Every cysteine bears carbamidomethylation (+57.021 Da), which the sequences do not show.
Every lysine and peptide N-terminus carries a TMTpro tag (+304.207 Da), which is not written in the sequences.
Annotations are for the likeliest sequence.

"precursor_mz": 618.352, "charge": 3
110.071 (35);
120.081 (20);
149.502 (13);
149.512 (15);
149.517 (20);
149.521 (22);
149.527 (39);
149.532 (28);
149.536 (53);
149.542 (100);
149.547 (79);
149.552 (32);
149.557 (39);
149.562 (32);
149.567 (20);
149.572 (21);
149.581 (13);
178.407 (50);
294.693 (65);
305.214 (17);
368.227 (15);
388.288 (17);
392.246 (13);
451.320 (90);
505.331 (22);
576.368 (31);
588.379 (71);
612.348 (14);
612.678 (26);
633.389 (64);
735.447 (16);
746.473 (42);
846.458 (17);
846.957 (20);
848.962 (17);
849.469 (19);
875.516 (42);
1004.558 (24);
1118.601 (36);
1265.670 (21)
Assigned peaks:
  451.320 y1
  588.379 y2
  294.693 y2 2+
  633.389 b4
  746.473 b5
  875.516 b6
  1118.601 b8
  110.071 immonium H
  576.368 b3
  612.678 prec-NH3 3+
  1004.558 b7
  505.331 b2
  1265.670 b9
  120.081 immonium F
  305.214 intact tag
  735.447 y3
  368.227 y3 2+
  612.348 prec-H2O 3+
  392.246 b1
Sequence: SIAGLEENFHK
Confidence: almost certain, 99%
Calculated mass: 1852.0340 Da
Bond coverage: 10 of 10
Protein: Myc box-dependent-interacting protein 1 (BIN1, O00499)
Position in protein: 244-254
Organism: Homo sapiens
Measured neutral mass: 1852.034 Da
Order not shown by the fragments: none

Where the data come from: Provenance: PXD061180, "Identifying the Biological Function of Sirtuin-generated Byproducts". The biological material was derived from Homo sapiens. Digested with trypsin. Instrument: Orbitrap Fusion Lumos (fragmentation by HCD).